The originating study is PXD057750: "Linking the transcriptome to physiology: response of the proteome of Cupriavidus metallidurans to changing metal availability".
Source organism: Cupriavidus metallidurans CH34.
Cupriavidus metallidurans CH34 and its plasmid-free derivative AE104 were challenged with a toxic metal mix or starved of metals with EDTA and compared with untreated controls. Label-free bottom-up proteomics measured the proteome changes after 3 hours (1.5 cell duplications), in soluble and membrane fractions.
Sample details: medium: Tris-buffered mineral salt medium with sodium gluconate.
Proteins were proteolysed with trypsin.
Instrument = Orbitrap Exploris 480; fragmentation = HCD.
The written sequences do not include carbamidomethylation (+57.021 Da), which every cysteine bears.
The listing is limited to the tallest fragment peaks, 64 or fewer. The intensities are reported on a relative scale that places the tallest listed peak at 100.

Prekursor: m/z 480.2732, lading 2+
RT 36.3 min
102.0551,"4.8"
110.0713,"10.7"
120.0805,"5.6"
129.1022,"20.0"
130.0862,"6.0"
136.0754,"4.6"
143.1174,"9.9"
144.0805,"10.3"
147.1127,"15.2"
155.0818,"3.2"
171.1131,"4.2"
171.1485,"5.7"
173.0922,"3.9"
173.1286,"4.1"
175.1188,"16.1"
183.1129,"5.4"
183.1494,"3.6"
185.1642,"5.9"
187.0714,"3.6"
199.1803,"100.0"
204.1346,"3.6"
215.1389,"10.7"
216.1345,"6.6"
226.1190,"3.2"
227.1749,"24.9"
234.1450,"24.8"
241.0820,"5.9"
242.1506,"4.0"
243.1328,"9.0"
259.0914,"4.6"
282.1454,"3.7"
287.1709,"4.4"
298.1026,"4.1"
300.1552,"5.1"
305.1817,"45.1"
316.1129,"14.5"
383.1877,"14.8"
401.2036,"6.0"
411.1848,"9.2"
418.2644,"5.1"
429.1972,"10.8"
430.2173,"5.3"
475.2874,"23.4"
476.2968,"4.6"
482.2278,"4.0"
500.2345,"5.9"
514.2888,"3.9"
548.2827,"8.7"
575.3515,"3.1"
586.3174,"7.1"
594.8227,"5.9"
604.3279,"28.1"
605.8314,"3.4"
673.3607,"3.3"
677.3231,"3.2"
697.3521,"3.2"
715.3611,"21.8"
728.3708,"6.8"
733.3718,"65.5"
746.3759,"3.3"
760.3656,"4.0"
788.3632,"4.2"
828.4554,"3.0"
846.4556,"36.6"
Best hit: ILEEGIASK
Confidence: firm, 99%
Lower-ranked matches: none
PTMs: none; Molecular formula: C42H74N10O15; Calculated mass: 958.5335 Da; Precursor error: -1.7 ppm; Matched intensity: 73%; Cleavages seen: 8 of 8; Species: Cupriavidus metallidurans
Identified fragments: Imm-E = 102.0551 | y1-H2O = 129.1022 | y1-NH3 = 130.0862 | internal-GI-CO = 143.1174 | y1 = 147.1127 | internal-GI = 171.1131 | internal-EG = 187.0714 | a2 = 199.1803 | internal-LE-CO = 215.1389 | y2-H2O = 216.1345 | b2 = 227.1749 | y2 = 234.1450 | internal-EE-H2O = 241.0820 | internal-GIA = 242.1506 | internal-LE = 243.1328 | internal-EE = 259.0914 | internal-EGI-H2O = 282.1454 | y3-H2O = 287.1709 | internal-EEG-H2O = 298.1026 | internal-EGI = 300.1552 | y3 = 305.1817 | internal-EEG = 316.1129 | y4 = 418.2644 | internal-LEEG = 429.1972 | y5 = 475.2874 | y6-H2O = 586.3174 | y6 = 604.3279 | y7-H2O = 715.3611 | y7 = 733.3718 | y8 = 846.4556